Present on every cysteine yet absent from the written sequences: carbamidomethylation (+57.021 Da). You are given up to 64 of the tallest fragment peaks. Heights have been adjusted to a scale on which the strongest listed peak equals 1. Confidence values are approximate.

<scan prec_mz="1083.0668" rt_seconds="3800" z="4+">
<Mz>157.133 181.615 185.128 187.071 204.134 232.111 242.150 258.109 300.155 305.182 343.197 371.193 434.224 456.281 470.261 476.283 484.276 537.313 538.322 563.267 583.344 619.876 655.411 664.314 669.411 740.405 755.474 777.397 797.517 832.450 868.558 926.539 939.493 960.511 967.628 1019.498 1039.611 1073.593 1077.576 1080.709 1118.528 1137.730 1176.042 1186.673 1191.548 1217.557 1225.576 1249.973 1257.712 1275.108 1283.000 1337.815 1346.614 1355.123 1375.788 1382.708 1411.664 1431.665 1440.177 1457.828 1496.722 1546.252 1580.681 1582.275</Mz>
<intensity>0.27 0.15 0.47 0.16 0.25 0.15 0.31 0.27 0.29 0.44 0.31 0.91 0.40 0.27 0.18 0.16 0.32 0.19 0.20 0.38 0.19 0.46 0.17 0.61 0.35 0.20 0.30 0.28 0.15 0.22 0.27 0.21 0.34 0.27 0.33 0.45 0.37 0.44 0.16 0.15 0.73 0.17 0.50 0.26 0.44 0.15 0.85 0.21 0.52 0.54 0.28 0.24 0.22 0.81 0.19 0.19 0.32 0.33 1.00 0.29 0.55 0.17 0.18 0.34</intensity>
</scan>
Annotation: y(2) +GK = 204.134, y(3) +T = 305.182, y(4) +E = 434.224, y(5) +E = 563.267, y(6) +T = 664.314, y(7) +L = 777.397, y(9) +NQ = 1019.498, y(11) +GD = 1191.548, y(14) +CTQ = 1580.681, y(20)++ = 1118.528, y(21)++ +D = 1176.042, y(22)++ +V = 1225.576, y(23)++ +V = 1275.108, y(24)++ +C = 1355.123, y(25)++ +L = 1411.664, y(26)++ +G = 1440.177, y(27)++ +I = 1496.722, y(28)++ +V = 1546.252, b(2) +LA = 185.128, b(3) +G = 242.150, b(4) +E = 371.193, b(5) +I = 484.276, b(6) +V = 583.344, b(10) = 1039.611, b(12)++ +KA = 619.876, b(13) +V = 1337.815, b(13)++ = 669.411, y(24)-NH3++ = 1346.614, y(26)-NH3++ = 1431.665, a(2) = 157.133, a(4) = 343.197, a(5) = 456.281, internal GE = 187.071, internal AGE = 258.109, internal GEI = 300.155
Candidates, best first:
1. LAGEIVNKTLKAVIGLCVVDASVREICTQGDNQLTEETGK | confident
Mods: only the fixed ones
Monoisotopic mass: 4328.2356 Da
Precursor mass error: +0.6 ppm
Bond coverage: 24 of 39
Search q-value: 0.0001

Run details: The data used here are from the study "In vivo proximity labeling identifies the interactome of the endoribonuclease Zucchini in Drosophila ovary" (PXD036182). Organism of origin: Drosophila melanogaster. Sample details: material: ovary; genotype: transgenic Zucchini-TurboID; treatment: bait: Zucchini-TurboID; extract: streptavidin-enriched biotinylated peptides. Peptides were produced with trypsin as the protease. Mass spectrometer: Orbitrap Eclipse. Fragmentation method: HCD.